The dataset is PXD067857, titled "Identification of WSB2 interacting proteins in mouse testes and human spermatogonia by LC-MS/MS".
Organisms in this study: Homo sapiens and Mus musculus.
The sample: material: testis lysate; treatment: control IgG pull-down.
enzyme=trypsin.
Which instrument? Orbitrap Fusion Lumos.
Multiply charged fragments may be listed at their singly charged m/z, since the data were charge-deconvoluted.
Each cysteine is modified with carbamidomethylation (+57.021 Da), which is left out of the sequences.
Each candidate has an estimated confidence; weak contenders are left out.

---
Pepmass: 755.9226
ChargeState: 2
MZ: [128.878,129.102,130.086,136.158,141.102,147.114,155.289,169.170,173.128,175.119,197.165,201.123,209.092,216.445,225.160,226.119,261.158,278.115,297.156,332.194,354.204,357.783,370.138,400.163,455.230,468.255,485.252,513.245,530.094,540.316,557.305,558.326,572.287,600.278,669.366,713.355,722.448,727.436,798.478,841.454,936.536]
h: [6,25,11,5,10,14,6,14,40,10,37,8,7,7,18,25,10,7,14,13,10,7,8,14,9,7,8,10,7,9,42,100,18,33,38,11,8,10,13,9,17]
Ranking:
1. SIFDHIKLPQANK (99%)
Mods: none
Elemental formula: C69H111N19O19
Theoretical neutral mass: 1509.8304 Da
Explained intensity: 45%
Bond coverage: 8 of 12
Organism: Mus musculus
Peak identities: 557.305 y5, 173.128 a2, 600.278 b5, 129.102 y1-H2O, 572.287 a5, 936.536 b8-H2O, 147.114 y1, 400.163 int FDH, 297.156 int PQA, 332.194 y3, 798.478 y7, 713.355 b6, 130.086 y1-NH3, 513.245 int IFDH, 261.158 y2, 841.454 b7, 201.123 b2